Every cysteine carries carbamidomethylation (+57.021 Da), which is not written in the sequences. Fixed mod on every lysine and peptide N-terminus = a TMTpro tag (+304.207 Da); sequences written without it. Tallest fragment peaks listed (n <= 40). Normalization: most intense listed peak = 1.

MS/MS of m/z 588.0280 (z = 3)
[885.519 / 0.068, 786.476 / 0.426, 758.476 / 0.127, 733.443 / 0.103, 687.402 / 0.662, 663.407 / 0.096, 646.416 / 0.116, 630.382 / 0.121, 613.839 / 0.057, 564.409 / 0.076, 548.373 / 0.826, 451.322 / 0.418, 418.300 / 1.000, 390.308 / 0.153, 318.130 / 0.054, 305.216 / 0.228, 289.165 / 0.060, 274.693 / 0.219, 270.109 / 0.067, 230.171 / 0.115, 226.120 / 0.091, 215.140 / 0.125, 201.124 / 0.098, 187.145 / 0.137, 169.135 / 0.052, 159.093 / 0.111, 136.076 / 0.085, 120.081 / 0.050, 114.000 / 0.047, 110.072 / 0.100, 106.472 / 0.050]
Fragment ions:
internal-TL-CO: 187.145
internal-VT: 201.124
internal-TL: 215.140
internal-PDG: 270.109
y2(2+): 274.693
intact tag: 305.216
a1: 390.308
b1: 418.300
y1: 451.322
y2: 548.373
b3: 630.382
y3: 663.407
b4: 687.402
y4-H2O: 758.476
b5: 786.476
Best candidate: IPDGVVTLDPK
P(correct): 99%
Other contenders: none close
Chemical formula: C68[13C]14H138N14[15N]4O23
Mass error: +5.0 ppm
Intensity explained: 79%
Bonds covered: 7 of 10
Protein: Calsyntenin-1 (Clstn1, Q9EPL2)
Position in protein: 373-383
Organism: Mus musculus
Measured neutral mass: 1761.062 Da

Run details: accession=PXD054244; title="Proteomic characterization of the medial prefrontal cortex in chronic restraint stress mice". Species: Mus musculus. Conditions of this sample: material: medial prefrontal cortex. The protein sample was treated with trypsin for digestion. The experiment used Orbitrap Fusion Lumos as its mass spectrometer.